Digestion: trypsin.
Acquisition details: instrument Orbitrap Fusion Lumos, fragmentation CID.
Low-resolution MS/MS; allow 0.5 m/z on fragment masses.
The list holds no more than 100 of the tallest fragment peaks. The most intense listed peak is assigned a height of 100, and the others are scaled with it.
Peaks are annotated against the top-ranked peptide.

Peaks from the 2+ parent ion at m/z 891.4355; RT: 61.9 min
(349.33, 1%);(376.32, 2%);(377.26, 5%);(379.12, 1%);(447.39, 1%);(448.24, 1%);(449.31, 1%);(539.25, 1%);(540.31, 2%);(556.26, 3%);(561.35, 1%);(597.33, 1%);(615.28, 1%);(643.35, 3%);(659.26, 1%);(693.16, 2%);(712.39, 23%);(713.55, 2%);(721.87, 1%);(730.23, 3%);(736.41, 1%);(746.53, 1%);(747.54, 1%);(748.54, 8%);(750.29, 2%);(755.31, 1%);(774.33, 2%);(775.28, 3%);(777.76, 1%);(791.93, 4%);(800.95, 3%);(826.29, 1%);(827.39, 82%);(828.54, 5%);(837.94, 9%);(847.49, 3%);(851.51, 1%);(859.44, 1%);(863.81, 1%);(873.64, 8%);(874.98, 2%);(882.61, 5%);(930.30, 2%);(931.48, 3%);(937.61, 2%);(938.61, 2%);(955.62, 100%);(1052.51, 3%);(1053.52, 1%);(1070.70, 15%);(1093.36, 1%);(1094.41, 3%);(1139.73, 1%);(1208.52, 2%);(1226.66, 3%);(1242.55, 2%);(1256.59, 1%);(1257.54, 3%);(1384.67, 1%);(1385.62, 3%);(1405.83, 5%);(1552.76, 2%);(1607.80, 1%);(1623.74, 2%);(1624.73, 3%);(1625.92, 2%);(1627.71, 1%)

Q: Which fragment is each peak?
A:
m/z 556.26: y5
m/z 643.35: y6 +S
m/z 730.23: y7 +S
m/z 955.62: y9 +PQ
m/z 1070.70: y10 +D
m/z 1242.55: y12 +GD
m/z 1405.83: y13 +Y
m/z 377.26: b1 +(tmt)-F
m/z 540.31: b2 +Y
m/z 712.39: b4 +GD
m/z 827.39: b5 +D
m/z 1226.66: b9
m/z 937.61: y9-H2O
m/z 882.61: p-H2O++
m/z 713.55: b4 M+1
m/z 828.54: b5 M+1

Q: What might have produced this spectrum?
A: (tmt)-FYGDDPQSSPNLGR
Confidence in the match: confident

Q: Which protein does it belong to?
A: Aldehyde dehydrogenase family 3 member B1 (ALDH3B1, P43353), residues 271 to 284.